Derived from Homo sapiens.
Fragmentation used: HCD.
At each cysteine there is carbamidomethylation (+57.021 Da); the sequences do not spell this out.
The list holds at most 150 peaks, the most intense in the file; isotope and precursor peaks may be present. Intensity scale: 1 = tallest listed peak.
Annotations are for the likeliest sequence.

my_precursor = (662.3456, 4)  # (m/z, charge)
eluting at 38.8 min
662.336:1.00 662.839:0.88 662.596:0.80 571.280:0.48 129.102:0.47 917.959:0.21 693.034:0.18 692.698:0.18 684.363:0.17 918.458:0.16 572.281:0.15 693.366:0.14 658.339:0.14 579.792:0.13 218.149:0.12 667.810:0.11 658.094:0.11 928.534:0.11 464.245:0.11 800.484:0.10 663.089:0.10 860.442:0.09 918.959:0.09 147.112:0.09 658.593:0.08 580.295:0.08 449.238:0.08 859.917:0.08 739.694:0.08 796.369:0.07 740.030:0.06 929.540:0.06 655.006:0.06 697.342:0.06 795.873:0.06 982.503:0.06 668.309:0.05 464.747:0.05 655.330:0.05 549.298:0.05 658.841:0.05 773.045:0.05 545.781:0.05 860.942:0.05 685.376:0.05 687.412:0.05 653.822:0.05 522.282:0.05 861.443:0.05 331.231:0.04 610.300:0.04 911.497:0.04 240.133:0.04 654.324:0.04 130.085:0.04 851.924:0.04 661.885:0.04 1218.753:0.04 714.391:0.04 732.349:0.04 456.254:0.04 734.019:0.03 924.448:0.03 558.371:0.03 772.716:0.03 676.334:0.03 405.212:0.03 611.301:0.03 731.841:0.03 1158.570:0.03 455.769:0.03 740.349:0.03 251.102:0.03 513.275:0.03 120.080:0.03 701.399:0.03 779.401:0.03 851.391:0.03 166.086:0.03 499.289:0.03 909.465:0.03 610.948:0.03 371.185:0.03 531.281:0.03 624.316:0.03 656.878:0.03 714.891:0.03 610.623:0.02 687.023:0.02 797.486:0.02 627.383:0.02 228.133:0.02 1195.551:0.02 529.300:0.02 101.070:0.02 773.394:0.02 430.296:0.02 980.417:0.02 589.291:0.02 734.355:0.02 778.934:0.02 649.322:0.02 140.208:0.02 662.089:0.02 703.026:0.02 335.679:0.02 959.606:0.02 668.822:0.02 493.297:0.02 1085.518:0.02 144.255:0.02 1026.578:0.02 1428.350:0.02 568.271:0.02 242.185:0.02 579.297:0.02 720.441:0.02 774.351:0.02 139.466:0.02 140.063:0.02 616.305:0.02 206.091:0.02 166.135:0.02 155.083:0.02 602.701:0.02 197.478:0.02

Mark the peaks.
147.112 (y(1)), 218.149 (y(2)), 331.231 (y(3)), 430.296 (y(4)), 800.484 (y(7)), 928.534 (y(8)), 656.878 (y(11)++), 714.391 (y(12)++), 860.442 (y(14)++), 917.959 (y(15)++), 655.006 (y(16)+++), 692.698 (y(17)+++), 456.254 (b(4)), 571.280 (b(5)), 684.363 (b(6)), 464.245 (b(8)++), 545.781 (b(9)++), 610.300 (b(10)++), 667.810 (b(11)++), 731.841 (b(12)++), 795.873 (b(13)++), 859.917 (b(14)++), 616.305 (b(15)+++), 739.694 (b(18)+++), 1158.570 (b(19)++), 772.716 (b(19)+++), 129.102 (y(1)-H2O), 130.085 (y(1)-NH3), 455.769 (y(8)-H2O++), 851.924 (y(14)-NH3++), 909.465 (b(8)-H2O), 658.094 (parent-NH3++++), 228.133 (internal QV), 242.185 (internal LK), 513.275 (internal QQKQ), 101.070 (Imm-Q), 464.747 (b(8)++ M+1), 572.281 (b(5) M+1), 658.339 (parent-NH3++++ M+1), 658.593 (parent-NH3++++ M+2), 658.841 (parent-NH3++++ M+3), 668.309 (b(11)++ M+1), 693.034 (y(17)+++ M+1), 693.366 (y(17)+++ M+2), 714.891 (y(12)++ M+1), 732.349 (b(12)++ M+1), 740.030 (b(18)+++ M+1), 773.045 (b(19)+++ M+1), 796.369 (b(13)++ M+1), 860.942 (y(14)++ M+1), 861.443 (y(14)++ M+2), 918.458 (y(15)++ M+1), 918.959 (y(15)++ M+2), 929.540 (y(8) M+1)

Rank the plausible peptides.
AREVDLKDYEDQQKQLEQVIAK
Certainty: confident

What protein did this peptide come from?
Fibrinogen alpha chain (FGA, P02671), residues 189 to 210.

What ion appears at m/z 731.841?
The ion b(12)++ accounts for m/z 731.841: the first 12 residues (AREVDLKDYEDQ), charge 2+.

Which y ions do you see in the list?
y1, y2, y3, y4, y7, y8, y11, y12, y14, y15, y16 and y17.